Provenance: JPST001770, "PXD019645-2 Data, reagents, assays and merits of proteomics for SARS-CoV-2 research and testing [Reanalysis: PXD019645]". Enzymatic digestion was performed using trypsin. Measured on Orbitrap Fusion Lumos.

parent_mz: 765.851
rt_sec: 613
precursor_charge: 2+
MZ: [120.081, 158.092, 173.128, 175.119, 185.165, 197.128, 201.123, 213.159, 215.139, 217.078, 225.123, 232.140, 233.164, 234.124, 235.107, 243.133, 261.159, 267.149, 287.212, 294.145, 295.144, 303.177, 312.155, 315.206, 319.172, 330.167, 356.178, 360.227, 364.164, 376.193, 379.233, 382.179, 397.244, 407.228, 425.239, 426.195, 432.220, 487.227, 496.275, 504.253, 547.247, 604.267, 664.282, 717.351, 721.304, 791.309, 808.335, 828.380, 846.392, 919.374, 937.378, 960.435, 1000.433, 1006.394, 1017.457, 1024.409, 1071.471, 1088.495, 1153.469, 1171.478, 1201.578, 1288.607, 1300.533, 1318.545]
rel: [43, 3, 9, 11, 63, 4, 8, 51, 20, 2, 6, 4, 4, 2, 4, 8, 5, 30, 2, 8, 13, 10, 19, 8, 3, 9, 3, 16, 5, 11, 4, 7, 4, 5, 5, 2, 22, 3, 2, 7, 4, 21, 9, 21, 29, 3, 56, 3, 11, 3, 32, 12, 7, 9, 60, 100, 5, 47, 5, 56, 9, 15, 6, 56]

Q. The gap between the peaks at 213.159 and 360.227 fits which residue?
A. That is a gap of 147.068, so it matches phenylalanine (F) (residue mass 147.068).

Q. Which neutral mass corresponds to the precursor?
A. 1529.687 Da, calculated as (m/z − 1.00728) × 2.

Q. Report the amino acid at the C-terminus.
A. Arginine, written R.

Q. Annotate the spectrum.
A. 175.119 = y1 +R, 232.140 = y2 +G, 319.172 = y3 +S, 376.193 = y4 +G, 504.253 = y5 +Q, 664.282 = y6 +C[Carbamidomethyl], 721.304 = y7 +G, 808.335 = y8 +S, 937.378 = y9 +E, 1024.409 = y10 +S, 1171.478 = y11 +F, 1318.545 = y12 +F, 213.159 = b2 +VI, 360.227 = b3 +F, 158.092 = y1-NH3, 487.227 = y5-NH3, 791.309 = y8-NH3, 919.374 = y9-H2O, 1006.394 = y10-H2O, 1153.469 = y11-H2O, 1300.533 = y12-H2O, 185.165 = a2, 233.164 = int IF-CO, 235.107 = int FS, 261.159 = int IF, 267.149 = int FF-CO, 295.144 = int FF, 120.081 = imm(F)

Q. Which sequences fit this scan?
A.
1. VIFFSESGC[Carbamidomethyl]QGSGR (almost certain)

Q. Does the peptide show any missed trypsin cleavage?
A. It has none.

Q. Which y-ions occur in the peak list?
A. y1, y2, y3, y4, y5, y6, y7, y8, y9, y10, y11 and y12.

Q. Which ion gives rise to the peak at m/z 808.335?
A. m/z 808.335 is due to y8, that is, the last 8 residues (SGCQGSGR), charge 1+.